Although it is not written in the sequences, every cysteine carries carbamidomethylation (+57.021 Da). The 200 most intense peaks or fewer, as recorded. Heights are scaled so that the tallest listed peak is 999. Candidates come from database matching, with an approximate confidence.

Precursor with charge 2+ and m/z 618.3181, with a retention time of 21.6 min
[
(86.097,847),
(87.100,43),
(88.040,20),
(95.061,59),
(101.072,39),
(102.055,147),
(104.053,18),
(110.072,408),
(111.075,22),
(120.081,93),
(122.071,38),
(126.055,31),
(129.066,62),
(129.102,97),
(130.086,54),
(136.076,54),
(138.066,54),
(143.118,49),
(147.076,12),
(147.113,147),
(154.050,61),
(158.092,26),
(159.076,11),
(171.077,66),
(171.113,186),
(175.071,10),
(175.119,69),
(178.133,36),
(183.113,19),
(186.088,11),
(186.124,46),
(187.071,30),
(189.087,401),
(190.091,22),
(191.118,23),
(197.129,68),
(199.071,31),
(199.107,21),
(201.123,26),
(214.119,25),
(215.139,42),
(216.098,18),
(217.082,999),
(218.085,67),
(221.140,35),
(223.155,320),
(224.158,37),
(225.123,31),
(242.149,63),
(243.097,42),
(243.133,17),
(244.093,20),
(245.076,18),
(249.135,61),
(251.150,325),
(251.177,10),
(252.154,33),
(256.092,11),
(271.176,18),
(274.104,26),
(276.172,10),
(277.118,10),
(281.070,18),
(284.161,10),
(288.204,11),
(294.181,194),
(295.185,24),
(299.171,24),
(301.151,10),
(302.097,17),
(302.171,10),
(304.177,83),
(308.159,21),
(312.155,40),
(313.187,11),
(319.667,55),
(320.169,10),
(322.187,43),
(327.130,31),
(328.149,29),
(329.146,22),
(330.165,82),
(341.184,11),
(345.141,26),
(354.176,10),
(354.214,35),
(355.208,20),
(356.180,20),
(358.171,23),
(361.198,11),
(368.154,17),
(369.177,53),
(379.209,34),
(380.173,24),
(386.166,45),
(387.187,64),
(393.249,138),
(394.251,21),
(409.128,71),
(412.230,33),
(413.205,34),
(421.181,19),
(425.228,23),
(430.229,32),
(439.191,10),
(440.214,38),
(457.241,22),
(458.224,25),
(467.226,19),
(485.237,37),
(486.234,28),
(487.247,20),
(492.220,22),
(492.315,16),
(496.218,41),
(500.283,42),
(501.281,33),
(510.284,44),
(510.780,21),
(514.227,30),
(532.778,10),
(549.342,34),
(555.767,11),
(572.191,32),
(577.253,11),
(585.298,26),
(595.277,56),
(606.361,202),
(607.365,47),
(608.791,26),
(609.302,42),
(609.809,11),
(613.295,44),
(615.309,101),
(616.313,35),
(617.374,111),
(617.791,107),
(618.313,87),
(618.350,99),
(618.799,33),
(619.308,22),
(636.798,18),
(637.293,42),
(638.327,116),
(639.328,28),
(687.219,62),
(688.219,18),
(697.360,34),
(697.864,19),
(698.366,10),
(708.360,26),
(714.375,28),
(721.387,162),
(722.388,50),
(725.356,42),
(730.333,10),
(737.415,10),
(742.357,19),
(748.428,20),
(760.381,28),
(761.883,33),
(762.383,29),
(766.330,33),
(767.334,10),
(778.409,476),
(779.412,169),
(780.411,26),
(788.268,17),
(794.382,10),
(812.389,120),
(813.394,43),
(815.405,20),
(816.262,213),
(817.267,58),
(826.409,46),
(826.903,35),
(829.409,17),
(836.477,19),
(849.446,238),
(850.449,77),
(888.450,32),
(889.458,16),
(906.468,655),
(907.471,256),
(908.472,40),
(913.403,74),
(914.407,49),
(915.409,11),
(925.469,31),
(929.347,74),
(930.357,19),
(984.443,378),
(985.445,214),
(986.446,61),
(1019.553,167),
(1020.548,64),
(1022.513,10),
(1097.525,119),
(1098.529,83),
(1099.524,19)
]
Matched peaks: 147.113 -> y1 | 294.181 -> y2 | 393.249 -> y3 | 492.315 -> y4 | 549.342 -> y5 | 606.361 -> y6 | 721.387 -> y7 | 361.198 -> y7^2 | 778.409 -> y8 | 849.446 -> y9 | 425.228 -> y9^2 | 906.468 -> y10 | 1019.553 -> y11 | 510.284 -> y11^2 | 217.082 -> b2 | 330.165 -> b3 | 387.187 -> b4 | 458.224 -> b5 | 129.102 -> y1-18 | 130.086 -> y1-17 | 276.172 -> y2-18 | 199.071 -> b2-18 | 312.155 -> b3-18 | 369.177 -> b4-18 | 440.214 -> b5-18 | 189.087 -> a2 | 302.171 -> a3 | 430.229 -> a5 | 618.313 -> p^2 | 101.072 -> GA-28 internal | 129.066 -> GA internal | 143.118 -> LG-28 internal | 171.113 -> LG internal | 186.088 -> GAG internal | 214.119 -> GGV internal | 215.139 -> EL-28 internal | 225.123 -> EL-18 internal | 242.149 -> LGA internal | 243.133 -> EL internal | 244.093 -> AGN[+0.9840] internal | 299.171 -> LGAG internal | 313.187 -> GGVV internal | 329.146 -> N[+0.9840]GGV internal | 86.097 -> Imm-L/I | 102.055 -> Imm-E | 120.081 -> Imm-F | 87.100 -> Imm-L/I isotope | 190.091 -> a2 isotope | 218.085 -> b2 isotope | 295.185 -> y2 isotope | 394.251 -> y3 isotope | 607.365 -> y6 isotope | 722.388 -> y7 isotope | 779.412 -> y8 isotope | 780.411 -> y8 2nd isotope | 850.449 -> y9 isotope | 907.471 -> y10 isotope | 908.472 -> y10 2nd isotope | 1020.548 -> y11 isotope
Possible sequences: {"SELGAGN[+0.9840]GGVVFK": "confident, 99%"}
Elemental formula: C54H86N14O19 | Theoretical neutral mass: 1234.6194 Da | Precursor mass error: +1.8 ppm | Precursor neutral mass: 1234.622 Da | Stretches of unproven order: S1-E2
Likely interfering peptide: HLAFEEEFGR (2+, m/z 617.80): 175.119 -> y1 | 251.150 -> b2 | 322.187 -> b3 | 379.209 -> y3 | 637.293 -> y5 | 913.403 -> y7 | 984.443 -> y8 | 1097.525 -> y9

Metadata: Species: Homo sapiens. Sample details: run type: fraction series; strain: Hep3B; material: cells; health: hepatocellular carcinoma; method: Q Exactive, data-dependent LC-MS/MS; fraction: fraction 23. For these spectra the fragmentation method was HCD.